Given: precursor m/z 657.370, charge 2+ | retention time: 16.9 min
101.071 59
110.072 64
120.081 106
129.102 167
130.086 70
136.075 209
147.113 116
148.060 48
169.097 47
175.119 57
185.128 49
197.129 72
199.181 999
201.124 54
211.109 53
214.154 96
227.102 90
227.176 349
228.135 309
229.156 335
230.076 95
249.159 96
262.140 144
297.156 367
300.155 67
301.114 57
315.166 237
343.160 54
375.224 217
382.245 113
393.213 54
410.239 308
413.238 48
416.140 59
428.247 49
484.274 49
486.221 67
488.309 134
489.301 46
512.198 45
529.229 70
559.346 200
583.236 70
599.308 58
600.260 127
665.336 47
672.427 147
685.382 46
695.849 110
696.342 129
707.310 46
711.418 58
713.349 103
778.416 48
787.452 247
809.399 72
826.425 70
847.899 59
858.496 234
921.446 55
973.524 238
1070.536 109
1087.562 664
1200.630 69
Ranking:
1) LLNDADLAIIDK 99%
Modified residues: none; Explained intensity: 57%; Observed mass: 1312.725 Da; Order not shown by the fragments: none
Identified fragments:
  129.102 y1-H2O
  130.086 y1-NH3
  147.113 y1
  185.128 int(LA)
  199.181 a2
  227.176 b2
  228.135 int(LN)
  230.076 int(ND)
  262.140 y2
  300.155 int(ADL)
  301.114 int(NDA)
  343.160 int(LND)
  375.224 y3
  413.238 int(DLAI)
  416.140 int(NDAD)
  488.309 y4
  559.346 y5
  672.427 y6
  787.452 y7
  809.399 b8-NH3
  826.425 b8
  858.496 y8
  973.524 y9
  1070.536 y10-NH3
  1087.562 y10
  1200.630 y11

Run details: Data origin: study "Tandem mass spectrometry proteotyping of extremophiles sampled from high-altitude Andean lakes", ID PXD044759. Sample conditions: organism: unclassified Chromatiaceae bacterium; strain: isolate SS13; material: cells. Protein digestion was performed with trypsin. Run on Q Exactive HF.